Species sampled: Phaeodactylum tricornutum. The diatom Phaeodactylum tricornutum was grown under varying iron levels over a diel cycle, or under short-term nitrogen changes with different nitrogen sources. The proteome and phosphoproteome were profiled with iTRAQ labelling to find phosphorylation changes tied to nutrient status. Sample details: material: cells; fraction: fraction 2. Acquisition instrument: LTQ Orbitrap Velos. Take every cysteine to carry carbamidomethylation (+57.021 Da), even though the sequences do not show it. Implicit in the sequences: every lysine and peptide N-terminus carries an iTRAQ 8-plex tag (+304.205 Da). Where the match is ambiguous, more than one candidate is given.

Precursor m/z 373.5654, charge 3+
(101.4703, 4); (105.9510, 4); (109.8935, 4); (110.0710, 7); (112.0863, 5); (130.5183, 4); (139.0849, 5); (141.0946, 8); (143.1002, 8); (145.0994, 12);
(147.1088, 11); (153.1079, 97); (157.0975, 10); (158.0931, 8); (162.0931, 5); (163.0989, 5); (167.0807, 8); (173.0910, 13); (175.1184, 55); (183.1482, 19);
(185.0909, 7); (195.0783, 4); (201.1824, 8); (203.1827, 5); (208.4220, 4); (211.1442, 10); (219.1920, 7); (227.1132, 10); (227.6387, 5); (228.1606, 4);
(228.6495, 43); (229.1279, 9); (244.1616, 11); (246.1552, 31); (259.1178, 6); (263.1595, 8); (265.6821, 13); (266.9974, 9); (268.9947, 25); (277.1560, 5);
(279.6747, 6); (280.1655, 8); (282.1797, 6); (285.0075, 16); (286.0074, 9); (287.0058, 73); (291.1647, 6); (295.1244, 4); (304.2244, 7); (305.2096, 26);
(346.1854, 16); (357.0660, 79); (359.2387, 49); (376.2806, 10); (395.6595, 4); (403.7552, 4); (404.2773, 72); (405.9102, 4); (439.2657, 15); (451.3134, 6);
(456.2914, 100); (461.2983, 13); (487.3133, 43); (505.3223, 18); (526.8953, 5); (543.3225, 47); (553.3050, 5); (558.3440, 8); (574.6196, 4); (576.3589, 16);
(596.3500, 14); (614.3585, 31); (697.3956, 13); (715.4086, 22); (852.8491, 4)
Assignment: VTASPLAR - 99%
Modified residues: only the fixed ones
Calculated mass: 1117.6762 Da
Matched intensity: 56%
Backbone bonds with an ion: 7 of 7
Annotation:
mz,ion
175.12,y1
246.16,y2
359.24,y3
456.29,y4
228.65,y4++
543.32,y5
614.36,y6
715.41,y7
404.28,b1
505.32,b2
576.36,b3
158.09,y1-NH3
229.13,y2-NH3
439.27,y4-NH3
263.16,y5-H2O++
596.35,y6-H2O
697.40,y7-H2O
487.31,b2-H2O
376.28,a1
145.10,internal TA-CO
157.10,internal SP-CO
167.08,internal SP-H2O
173.09,internal TA
183.15,internal PL-CO
185.09,internal SP
211.14,internal PL
282.18,internal PLA
112.09,R-NH3 immonium
305.21,whole tag